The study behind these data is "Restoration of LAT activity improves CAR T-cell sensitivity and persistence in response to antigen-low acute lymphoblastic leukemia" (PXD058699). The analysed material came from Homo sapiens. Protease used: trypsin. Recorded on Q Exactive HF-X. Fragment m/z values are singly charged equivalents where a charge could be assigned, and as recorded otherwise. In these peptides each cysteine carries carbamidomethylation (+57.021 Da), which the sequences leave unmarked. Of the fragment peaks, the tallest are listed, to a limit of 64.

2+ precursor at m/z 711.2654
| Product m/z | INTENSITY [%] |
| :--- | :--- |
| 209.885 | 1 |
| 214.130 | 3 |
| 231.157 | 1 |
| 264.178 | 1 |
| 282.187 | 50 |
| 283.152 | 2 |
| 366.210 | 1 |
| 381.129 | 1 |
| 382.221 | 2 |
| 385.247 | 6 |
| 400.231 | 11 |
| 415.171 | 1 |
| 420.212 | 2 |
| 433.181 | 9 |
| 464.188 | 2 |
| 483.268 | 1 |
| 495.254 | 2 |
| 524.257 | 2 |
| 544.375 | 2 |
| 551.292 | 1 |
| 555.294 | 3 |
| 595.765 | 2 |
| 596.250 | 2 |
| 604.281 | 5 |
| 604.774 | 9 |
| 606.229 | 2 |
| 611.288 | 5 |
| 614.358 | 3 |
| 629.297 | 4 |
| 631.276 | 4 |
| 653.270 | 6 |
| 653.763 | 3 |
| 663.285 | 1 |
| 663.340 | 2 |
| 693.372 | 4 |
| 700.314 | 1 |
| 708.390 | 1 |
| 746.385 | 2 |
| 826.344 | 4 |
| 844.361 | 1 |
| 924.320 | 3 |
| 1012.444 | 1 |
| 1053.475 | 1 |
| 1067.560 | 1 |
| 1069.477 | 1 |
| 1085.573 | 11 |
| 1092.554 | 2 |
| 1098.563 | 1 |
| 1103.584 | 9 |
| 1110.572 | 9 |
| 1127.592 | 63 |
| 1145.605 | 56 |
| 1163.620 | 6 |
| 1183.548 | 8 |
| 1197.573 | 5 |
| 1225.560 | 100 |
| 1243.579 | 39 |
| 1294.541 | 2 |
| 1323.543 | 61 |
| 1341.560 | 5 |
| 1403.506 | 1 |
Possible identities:
1. GRS(ph)HS(ph)RT(ph)PQR | 0.85
PTMs: phosphorylation on S3, phosphorylation on S5 and phosphorylation on T7 | Molecular formula: C46H83N22O24P3 | Calculated monoisotopic mass: 1420.5163 Da | Intensity explained: 5% | Cleavages seen: 3 of 9 | Taxon: Homo sapiens | Observed mass: 1420.516 Da | Order not shown by the fragments: G1-R2, H4-T7, P8-R10
Fragment matches: {"400.231": "y3", "214.130": "b2", "381.129": "b3", "382.221": "y3-H2O", "483.268": "y4-H3PO4", "283.152": "b3-H3PO4", "420.212": "b4-H3PO4", "924.320": "b7-H3PO4"}